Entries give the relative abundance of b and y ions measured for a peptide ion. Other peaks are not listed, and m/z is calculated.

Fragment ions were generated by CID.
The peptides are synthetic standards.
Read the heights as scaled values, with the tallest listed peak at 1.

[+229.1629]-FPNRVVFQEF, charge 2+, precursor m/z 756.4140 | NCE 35
pic 377.239 / 0.28 [b1]
pic 422.256 / 0.03 [b5^2]
pic 423.187 / 0.02 [y3]
pic 471.790 / 0.08 [b6^2]
pic 474.291 / 0.01 [b2]
pic 545.324 / 0.10 [b7^2]
pic 568.298 / 0.02 [y9^2]
pic 570.256 / 0.02 [y4]
pic 588.334 / 0.06 [b3]
pic 609.353 / 0.44 [b8^2]
pic 673.875 / 1.00 [b9^2]
pic 744.435 / 0.03 [b4]
pic 843.504 / 0.03 [b5]
pic 924.494 / 0.03 [y7]
pic 942.572 / 0.15 [b6]
pic 1038.537 / 0.01 [y8]
pic 1089.641 / 0.11 [b7]
pic 1135.589 / 0.71 [y9]
pic 1217.699 / 0.06 [b8]
pic 1346.742 / 0.01 [b9]

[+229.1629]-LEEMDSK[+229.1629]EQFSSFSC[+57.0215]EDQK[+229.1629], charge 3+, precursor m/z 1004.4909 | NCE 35
pic 343.254 / 0.06 [b1]
pic 376.276 / 0.12 [y1]
pic 472.297 / 0.11 [b2]
pic 504.334 / 0.45 [y2]
pic 601.339 / 0.15 [b3]
pic 619.361 / 0.11 [y3]
pic 646.352 / 0.08 [b7^2]
pic 658.803 / 0.01 [y9^2]
pic 710.873 / 0.29 [b8^2]
pic 732.380 / 0.08 [b4]
pic 748.404 / 0.07 [y4]
pic 774.903 / 0.31 [b9^2]
pic 796.367 / 0.02 [y11^2]
pic 847.407 / 0.80 [b5]
pic 848.437 / 0.46 [b10^2]
pic 860.888 / 0.02 [y12^2]
pic 891.953 / 0.19 [b11^2]
pic 908.435 / 0.12 [y5]
pic 934.439 / 0.05 [b6]
pic 935.469 / 0.17 [b12^2]
pic 1009.003 / 0.02 [b13^2]
pic 1039.517 / 0.05 [y13^2]
pic 1052.519 / 0.14 [b14^2]
pic 1083.033 / 0.94 [y14^2]
pic 1132.534 / 0.06 [b15^2]
pic 1140.546 / 0.11 [y15^2]
pic 1142.535 / 0.11 [y7]
pic 1197.056 / 0.10 [b16^2]
pic 1206.067 / 0.19 [y16^2]
pic 1229.567 / 0.11 [y8]
pic 1254.569 / 1.00 [b17^2]
pic 1270.588 / 0.14 [y17^2]
pic 1291.697 / 0.01 [b7]
pic 1316.599 / 0.19 [y9]
pic 1318.599 / 0.10 [b18^2]
pic 1335.109 / 0.10 [y18^2]
pic 1420.739 / 0.12 [b8]
pic 1463.667 / 0.11 [y10]
pic 1548.798 / 0.04 [b9]
pic 1591.726 / 0.04 [y11]
pic 1695.866 / 0.02 [b10]
pic 1720.769 / 0.02 [y12]

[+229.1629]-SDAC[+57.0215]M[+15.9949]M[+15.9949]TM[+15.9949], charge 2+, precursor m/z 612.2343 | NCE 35
pic 267.101 / 0.49 [y2]
pic 317.202 / 0.10 [b1]
pic 414.136 / 0.29 [y3]
pic 432.229 / 0.09 [b2]
pic 503.266 / 0.41 [b3]
pic 561.172 / 0.49 [y4]
pic 663.297 / 0.48 [b4]
pic 721.202 / 0.30 [y5]
pic 792.240 / 0.06 [y6]
pic 810.332 / 0.62 [b5]
pic 907.266 / 0.09 [y7]
pic 957.368 / 1.00 [b6]
pic 1058.415 / 0.96 [b7]

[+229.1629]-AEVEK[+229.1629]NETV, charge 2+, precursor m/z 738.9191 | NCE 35
pic 301.207 / 0.06 [b1]
pic 430.250 / 0.17 [b2]
pic 508.313 / 0.12 [b5^2]
pic 524.298 / 0.02 [y7^2]
pic 529.318 / 0.10 [b3]
pic 565.335 / 0.24 [b6^2]
pic 588.819 / 0.01 [y8^2]
pic 629.856 / 1.00 [b7^2]
pic 658.361 / 0.36 [b4]
pic 680.380 / 0.31 [b8^2]
pic 819.477 / 0.16 [y5]
pic 948.520 / 0.11 [y6]
pic 1015.619 / 0.01 [b5]
pic 1047.588 / 0.17 [y7]
pic 1129.662 / 0.01 [b6]
pic 1176.631 / 0.09 [y8]
pic 1258.704 / 0.01 [b7]

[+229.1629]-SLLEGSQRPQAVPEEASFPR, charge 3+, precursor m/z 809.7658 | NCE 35
pic 317.202 / 0.07 [b1]
pic 430.286 / 0.14 [b2]
pic 543.370 / 0.21 [b3]
pic 550.817 / 0.36 [b8^2]
pic 577.309 / 0.50 [y5]
pic 663.372 / 0.14 [b10^2]
pic 672.413 / 0.43 [b4]
pic 698.891 / 0.29 [b11^2]
pic 706.352 / 0.29 [y6]
pic 729.434 / 0.14 [b5]
pic 742.386 / 0.14 [y13^2]
pic 748.425 / 0.50 [b12^2]
pic 796.952 / 0.07 [b13^2]
pic 849.932 / 0.14 [y15^2]
pic 861.473 / 0.50 [b14^2]
pic 878.442 / 1.00 [y16^2]
pic 925.994 / 0.57 [b15^2]
pic 932.447 / 0.50 [y8]
pic 942.964 / 0.14 [y17^2]
pic 944.525 / 0.14 [b7]
pic 961.513 / 0.21 [b16^2]
pic 999.506 / 0.36 [y18^2]
pic 1005.029 / 0.36 [b17^2]
pic 1031.516 / 0.07 [y9]
pic 1056.048 / 0.29 [y19^2]
pic 1078.563 / 0.21 [b18^2]
pic 1100.626 / 0.29 [b8]
pic 1102.553 / 0.14 [y10]
pic 1127.089 / 0.21 [b19^2]
pic 1327.664 / 0.29 [y12]
pic 1495.843 / 0.07 [b12]

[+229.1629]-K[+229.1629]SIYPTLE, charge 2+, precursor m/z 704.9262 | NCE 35
pic 261.145 / 0.06 [y2]
pic 362.192 / 0.02 [y3]
pic 459.245 / 0.26 [y4]
pic 475.807 / 0.61 [b4^2]
pic 524.334 / 0.09 [b5^2]
pic 574.858 / 1.00 [b6^2]
pic 587.428 / 0.07 [b1]
pic 622.308 / 0.38 [y5]
pic 631.400 / 0.86 [b7^2]
pic 674.460 / 0.06 [b2]
pic 787.544 / 0.21 [b3]
pic 950.608 / 0.69 [b4]
pic 1148.708 / 0.04 [b6]

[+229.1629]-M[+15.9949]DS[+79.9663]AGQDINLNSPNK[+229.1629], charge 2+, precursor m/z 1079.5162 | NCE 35
pic 376.276 / 0.04 [y1]
pic 492.233 / 0.02 [b2]
pic 587.371 / 0.05 [y3]
pic 674.403 / 0.04 [y4]
pic 788.446 / 0.03 [y5]
pic 901.530 / 0.02 [y6]
pic 915.348 / 0.02 [b6]
pic 1015.573 / 0.13 [y7]
pic 1030.375 / 1.00 [b7]
pic 1128.657 / 0.06 [y8]
pic 1143.459 / 0.02 [b8]
pic 1243.684 / 0.02 [y9]
pic 1371.743 / 0.01 [y10]
pic 1428.764 / 0.02 [y11]
pic 1484.629 / 0.01 [b11]
pic 1499.802 / 0.02 [y12]
pic 1666.800 / 0.01 [y13]

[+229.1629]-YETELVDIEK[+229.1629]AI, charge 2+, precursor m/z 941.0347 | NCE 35
pic 393.234 / 0.14 [b1]
pic 522.276 / 0.24 [b2]
pic 560.397 / 0.27 [y3]
pic 623.324 / 0.12 [b3]
pic 680.400 / 0.02 [y10^2]
pic 689.440 / 0.21 [y4]
pic 752.366 / 0.44 [b4]
pic 802.524 / 0.65 [y5]
pic 839.969 / 1.00 [b10^2]
pic 865.450 / 0.40 [b5]
pic 917.551 / 0.31 [y6]
pic 964.519 / 0.20 [b6]
pic 1016.619 / 0.20 [y7]
pic 1079.546 / 0.57 [b7]
pic 1129.703 / 0.17 [y8]
pic 1192.630 / 0.08 [b8]
pic 1258.746 / 0.05 [y9]
pic 1321.672 / 0.10 [b9]
pic 1359.793 / 0.09 [y10]
pic 1488.836 / 0.03 [y11]

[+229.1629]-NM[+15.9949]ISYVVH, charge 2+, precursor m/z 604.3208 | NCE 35
pic 255.145 / 0.20 [y2]
pic 344.213 / 0.02 [b1]
pic 354.214 / 0.05 [y3]
pic 491.249 / 0.08 [b2]
pic 517.277 / 0.05 [y4]
pic 691.365 / 0.06 [b4]
pic 854.428 / 0.26 [b5]
pic 953.496 / 0.58 [b6]
pic 1052.565 / 1.00 [b7]

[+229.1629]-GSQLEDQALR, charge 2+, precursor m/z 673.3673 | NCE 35
pic 287.192 / 0.02 [b1]
pic 288.203 / 0.01 [y2]
pic 374.224 / 0.03 [b2]
pic 487.299 / 0.97 [y4]
pic 502.282 / 0.10 [b3]
pic 602.326 / 0.19 [y5]
pic 615.366 / 0.11 [b4]
pic 731.368 / 0.10 [y6]
pic 744.409 / 0.24 [b5]
pic 844.452 / 0.05 [y7]
pic 859.436 / 1.00 [b6]
pic 972.511 / 0.03 [y8]
pic 987.494 / 0.09 [b7]
pic 1058.532 / 0.14 [b8]
pic 1059.543 / 0.09 [y9]
pic 1171.616 / 0.14 [b9]

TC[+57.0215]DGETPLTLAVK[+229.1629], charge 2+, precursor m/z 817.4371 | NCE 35
pic 262.086 / 0.02 [b2]
pic 376.276 / 0.35 [y1]
pic 377.113 / 0.09 [b3]
pic 434.134 / 0.02 [b4]
pic 475.344 / 0.20 [y2]
pic 485.829 / 0.02 [y7^2]
pic 536.352 / 0.04 [y8^2]
pic 546.381 / 0.45 [y3]
pic 563.177 / 0.10 [b5]
pic 600.874 / 0.02 [y9^2]
pic 629.384 / 0.08 [y10^2]
pic 659.465 / 0.22 [y4]
pic 664.224 / 0.18 [b6]
pic 686.898 / 0.04 [y11^2]
pic 760.513 / 0.20 [y5]
pic 761.277 / 0.13 [b7]
pic 766.913 / 0.02 [y12^2]
pic 873.597 / 0.04 [y6]
pic 874.361 / 0.07 [b8]
pic 970.650 / 1.00 [y7]
pic 975.409 / 0.06 [b9]
pic 1071.698 / 0.37 [y8]
pic 1088.493 / 0.12 [b10]
pic 1159.530 / 0.07 [b11]
pic 1200.740 / 0.02 [y9]
pic 1257.762 / 0.03 [y10]
pic 1258.598 / 0.15 [b12]
pic 1372.788 / 0.04 [y11]

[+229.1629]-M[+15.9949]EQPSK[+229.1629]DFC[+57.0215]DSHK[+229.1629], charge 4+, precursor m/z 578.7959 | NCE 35
pic 257.171 / 0.33 [y2^2]
pic 300.687 / 0.92 [y3^2]
pic 376.276 / 0.67 [y1]
pic 377.206 / 0.17 [b1]
pic 511.750 / 0.75 [y6^2]
pic 513.335 / 0.25 [y2]
pic 560.292 / 0.25 [y10^3]
pic 569.263 / 0.08 [y7^2]
pic 600.367 / 0.08 [y3]
pic 634.307 / 0.17 [b3]
pic 645.842 / 0.42 [b7^2]
pic 646.303 / 0.58 [b12^3]
pic 715.394 / 0.08 [y4]
pic 719.376 / 0.42 [b8^2]
pic 839.935 / 0.17 [y10^2]
pic 856.905 / 1.00 [b10^2]
pic 900.421 / 0.08 [b11^2]

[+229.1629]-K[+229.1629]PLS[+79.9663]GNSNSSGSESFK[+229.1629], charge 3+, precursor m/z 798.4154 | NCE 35
pic 262.176 / 0.01 [y2^2]
pic 294.218 / 0.16 [b1^2]
pic 342.744 / 0.04 [b2^2]
pic 370.213 / 0.06 [y4^2]
pic 376.276 / 0.35 [y1]
pic 399.286 / 0.09 [b3^2]
pic 413.729 / 0.03 [y5^2]
pic 442.240 / 0.02 [y6^2]
pic 482.785 / 0.04 [b4^2]
pic 485.756 / 0.05 [y7^2]
pic 511.296 / 0.08 [b5^2]
pic 523.344 / 0.19 [y2]
pic 529.272 / 0.11 [y8^2]
pic 568.318 / 0.20 [b6^2]
pic 586.293 / 0.17 [y9^2]
pic 587.428 / 0.52 [b1]
pic 610.376 / 0.96 [y3]
pic 611.833 / 0.19 [b7^2]
pic 629.809 / 0.12 [y10^2]
pic 668.855 / 0.31 [b8^2]
pic 684.481 / 0.15 [b2]
pic 686.831 / 0.15 [y11^2]
pic 712.371 / 0.21 [b9^2]
pic 715.341 / 0.17 [y12^2]
pic 739.419 / 0.34 [y4]
pic 755.887 / 1.00 [b10^2]
pic 784.398 / 0.42 [b11^2]
pic 826.451 / 0.22 [y5]
pic 827.914 / 0.14 [b12^2]
pic 855.383 / 0.36 [y14^2]
pic 883.472 / 0.31 [y6]
pic 892.435 / 0.21 [b13^2]
pic 903.909 / 0.23 [y15^2]
pic 935.951 / 0.07 [b14^2]
pic 964.563 / 0.12 [b4]
pic 970.504 / 0.25 [y7]
pic 1009.485 / 0.11 [b15^2]
pic 1021.585 / 0.03 [b5]
pic 1057.536 / 0.23 [y8]
pic 1135.628 / 0.03 [b6]
pic 1171.579 / 0.09 [y9]
pic 1222.660 / 0.05 [b7]
pic 1258.611 / 0.09 [y10]
pic 1423.735 / 0.05 [b9]
pic 1429.676 / 0.11 [y12]
pic 1806.811 / 0.04 [y15]